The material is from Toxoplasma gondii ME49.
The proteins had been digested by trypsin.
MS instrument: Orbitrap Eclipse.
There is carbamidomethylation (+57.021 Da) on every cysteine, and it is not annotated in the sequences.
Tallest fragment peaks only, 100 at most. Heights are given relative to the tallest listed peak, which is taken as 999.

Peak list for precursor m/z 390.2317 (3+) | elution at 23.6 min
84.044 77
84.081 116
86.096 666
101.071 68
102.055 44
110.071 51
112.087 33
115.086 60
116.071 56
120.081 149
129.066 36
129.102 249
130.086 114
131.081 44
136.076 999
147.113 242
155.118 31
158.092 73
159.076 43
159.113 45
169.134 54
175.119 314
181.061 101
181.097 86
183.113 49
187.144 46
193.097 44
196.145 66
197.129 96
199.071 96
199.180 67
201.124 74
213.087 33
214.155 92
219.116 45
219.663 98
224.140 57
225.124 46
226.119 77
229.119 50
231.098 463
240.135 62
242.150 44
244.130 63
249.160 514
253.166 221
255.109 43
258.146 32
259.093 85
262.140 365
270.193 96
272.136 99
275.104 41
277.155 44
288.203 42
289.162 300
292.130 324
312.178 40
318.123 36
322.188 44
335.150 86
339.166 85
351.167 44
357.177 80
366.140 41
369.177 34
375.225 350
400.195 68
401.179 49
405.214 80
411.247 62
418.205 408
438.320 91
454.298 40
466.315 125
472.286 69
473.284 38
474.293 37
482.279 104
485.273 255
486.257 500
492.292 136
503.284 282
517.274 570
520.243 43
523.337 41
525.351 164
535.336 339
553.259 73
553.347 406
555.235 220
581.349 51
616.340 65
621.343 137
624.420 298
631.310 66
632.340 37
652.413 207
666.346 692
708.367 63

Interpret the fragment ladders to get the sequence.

Converting the precursor at m/z 390.2317 (3+) to neutral mass gives 1167.673 Da.

Stepping through the y ions from the C-terminus, beginning from water plus a proton (19.018):
y1 175.119: +156.101 = R
y2 289.162: +114.043 = N
y3 418.205: +129.043 = E
y4 517.274: +99.069 = V
y5 616.340: +99.066 = V
From the end of the y ladder to the whole peptide (MH+): 552.34 = a stretch of undetermined residues

b series, read from the N-terminus, starting from a proton (1.007):
b2 270.193: +269.186 = tentatively L/I + R, order unknown
b4 466.315: +196.122 = tentatively P + V, order unknown
b5 553.347: +87.032 = S
b6 652.413: +99.066 = V

These steps get as far as <269.186><196.122>SVVENR, leaving the gaps open.

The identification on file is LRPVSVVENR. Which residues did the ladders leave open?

LR weighs 269.185, for the gap of 269.186.
PV weighs 196.121, for the gap of 196.122.
The whole peptide comes to 1167.672 Da, against 1167.673 measured.

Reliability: 99%
Fragment matches: {"Imm-L/I": 86.096, "y4": 517.274, "y3": 418.205, "b5": 553.347, "b5-H2O": 535.336, "y1": 175.119, "y2": 289.162, "a6": 624.420, "b2-NH3": 253.166, "b6": 652.413, "a5": 525.351, "b4": 466.315, "y2-NH3": 272.136, "b2": 270.193, "a4": 438.320, "Imm-E-H2O": 84.044, "y1-NH3": 158.092, "y3-H2O": 400.195, "y5": 616.340, "y3-NH3": 401.179, "Imm-E": 102.055, "Imm-R-NH3": 112.087}